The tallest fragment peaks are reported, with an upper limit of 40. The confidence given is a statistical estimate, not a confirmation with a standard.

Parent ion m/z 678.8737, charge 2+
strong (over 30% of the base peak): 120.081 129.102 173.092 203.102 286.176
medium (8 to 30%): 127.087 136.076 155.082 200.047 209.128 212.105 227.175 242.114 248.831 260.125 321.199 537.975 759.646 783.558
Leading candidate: TALLLDQTQLGPS
How sure: likely
Precursor neutral mass: 1355.733 Da
Assigned peaks:
155.08,b2-H2O
173.09,b2
203.10,y2
227.18,int LL
242.11,y3-H2O
260.13,y3
286.18,b3

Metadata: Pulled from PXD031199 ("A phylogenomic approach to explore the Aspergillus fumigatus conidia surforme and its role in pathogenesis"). Experimental condition: material: conidial surface peptides (trypsin shaving); medium: potato dextrose agar. The proteins underwent trypsin digestion. Tandem mass spectra were obtained on Q Exactive HF.